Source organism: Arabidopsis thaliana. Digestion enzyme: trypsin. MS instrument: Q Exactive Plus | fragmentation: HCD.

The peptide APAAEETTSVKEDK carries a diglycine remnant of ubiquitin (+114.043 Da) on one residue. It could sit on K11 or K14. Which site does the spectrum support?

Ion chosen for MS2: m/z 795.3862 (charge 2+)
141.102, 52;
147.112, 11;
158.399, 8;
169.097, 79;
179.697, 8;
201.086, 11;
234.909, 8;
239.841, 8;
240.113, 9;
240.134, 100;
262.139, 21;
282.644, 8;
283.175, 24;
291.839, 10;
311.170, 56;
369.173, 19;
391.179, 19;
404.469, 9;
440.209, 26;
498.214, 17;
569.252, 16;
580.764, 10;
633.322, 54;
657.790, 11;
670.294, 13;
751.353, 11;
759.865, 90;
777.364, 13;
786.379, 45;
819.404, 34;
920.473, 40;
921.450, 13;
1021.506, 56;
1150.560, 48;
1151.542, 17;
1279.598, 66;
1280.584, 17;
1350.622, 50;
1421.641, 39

The answer is K11, corresponding to APAAEETTSVK(+114.04)EDK. K11, not K14, is consistent with y1 at 147.112, y2 at 262.139 and y3 at 391.179.

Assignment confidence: 99%
Peak assignments: 141.102 = a2 | 147.112 = y1 | 169.097 = b2 | 201.086 = AE internal | 240.134 = b3 | 262.139 = y2 | 283.175 = a4 | 311.170 = b4 | 369.173 = PAAE internal | 391.179 = y3 | 440.209 = b5 | 498.214 = PAAEE internal | 569.252 = b6 | 633.322 = y4 | 670.294 = b7 | 751.353 = y13-NH3^2 | 759.865 = y13^2 | 786.379 = p-H2O^2 | 920.473 = y7 | 1021.506 = y8 | 1150.560 = y9 | 1279.598 = y10 | 1350.622 = y11